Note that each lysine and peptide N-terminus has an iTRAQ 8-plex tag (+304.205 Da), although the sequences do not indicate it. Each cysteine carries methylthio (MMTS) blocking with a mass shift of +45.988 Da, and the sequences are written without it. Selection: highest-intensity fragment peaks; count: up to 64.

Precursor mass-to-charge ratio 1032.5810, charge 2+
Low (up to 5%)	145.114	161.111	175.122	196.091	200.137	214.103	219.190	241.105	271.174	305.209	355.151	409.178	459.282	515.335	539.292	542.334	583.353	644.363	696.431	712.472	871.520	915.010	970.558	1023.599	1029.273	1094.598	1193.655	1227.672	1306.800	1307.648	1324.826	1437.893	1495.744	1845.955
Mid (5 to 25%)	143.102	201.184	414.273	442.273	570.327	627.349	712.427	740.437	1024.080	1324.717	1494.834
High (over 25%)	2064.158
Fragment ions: {"515.335": "y4", "644.363": "y5 +E", "970.558": "y8 +VLN", "1227.672": "y10 +QE", "1324.717": "y11 +P", "1494.834": "y13 +GL", "442.273": "b1 +H", "570.327": "b2 +Q", "627.349": "b3 +G", "740.437": "b4 +L", "1094.598": "b7 +PQE", "1193.655": "b8 +V", "271.174": "y2-NH3", "539.292": "b7-NH3^2", "414.273": "a1", "542.334": "a2", "1024.080": "precursor-NH3^2", "2064.158": "precursor"}
Rank 1: HQGLPQEVLNENLLR
Match probability: 99%
Elemental formula: C83[13C]7H150N27[15N]O27; Calculated monoisotopic mass: 2063.1430 Da; Precursor mass error: +2.1 ppm; Matched intensity: 74%; Bonds covered: 9 of 14; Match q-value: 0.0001; From protein: Alpha-S1-casein (CSN1S1, P02662); Protein's organism: Bos taurus; Precursor neutral mass: 2063.147 Da

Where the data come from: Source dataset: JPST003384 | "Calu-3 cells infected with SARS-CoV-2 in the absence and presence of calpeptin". Taxonomy: Homo sapiens. Sample details: strain: Calu-3; material: cells. Cleaved with trypsin. Mass spectrometer: TripleTOF 5600.